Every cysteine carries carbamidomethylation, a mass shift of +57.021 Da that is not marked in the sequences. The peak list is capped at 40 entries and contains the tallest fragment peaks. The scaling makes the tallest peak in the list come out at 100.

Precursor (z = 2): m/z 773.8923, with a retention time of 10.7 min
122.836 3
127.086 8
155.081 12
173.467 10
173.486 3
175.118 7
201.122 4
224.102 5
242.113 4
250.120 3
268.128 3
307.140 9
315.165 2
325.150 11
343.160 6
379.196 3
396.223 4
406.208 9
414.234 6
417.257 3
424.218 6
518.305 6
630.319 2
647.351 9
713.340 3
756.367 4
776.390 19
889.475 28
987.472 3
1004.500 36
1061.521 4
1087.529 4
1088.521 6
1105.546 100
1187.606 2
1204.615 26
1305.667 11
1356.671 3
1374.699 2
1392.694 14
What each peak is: 175.118 -> y(1) +R; 417.257 -> y(2) +K(+114.04); 518.305 -> y(3) +T; 647.351 -> y(4) +E; 776.390 -> y(5) +E; 889.475 -> y(6) +L; 1004.500 -> y(7) +D; 1105.546 -> y(8) +T; 1204.615 -> y(9) +V; 1305.667 -> y(10) +T; 1392.694 -> y(11) +S; 155.081 -> b(2) +GP; 242.113 -> b(3) +S; 343.160 -> b(4) +T; 630.319 -> y(4)-NH3; 987.472 -> y(7)-NH3; 1087.529 -> y(8)-H2O; 1088.521 -> y(8)-NH3; 1374.699 -> y(11)-H2O; 224.102 -> b(3)-H2O; 325.150 -> b(4)-H2O; 424.218 -> b(5)-H2O; 127.086 -> a(2); 315.165 -> a(4); 201.122 -> internal-TV
Possible sequences:
1) GPSTVTDLEETK(+114.04)R [firm, 99%]
Modifications: a diglycine remnant of ubiquitin on K12
Formula: C63H107N19O26
Theoretical neutral mass: 1545.7635 Da
Precursor mass error: +4.3 ppm
Intensity explained: 83%
Cleavages seen: 11 of 12
Protein: AP-2 complex subunit alpha-2 (Ap2a2, P17427)
Protein's organism: Mus musculus
Order taken from the database: G1-P2

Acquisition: The sample analysed here came from Mus musculus. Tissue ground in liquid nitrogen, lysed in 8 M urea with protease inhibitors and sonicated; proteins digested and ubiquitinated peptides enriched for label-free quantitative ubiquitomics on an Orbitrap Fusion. Experimental condition: material: liver tissue; health: tumour-adjacent tissue. Protein digestion was performed with trypsin. Instrument = Orbitrap Fusion; fragmentation = HCD.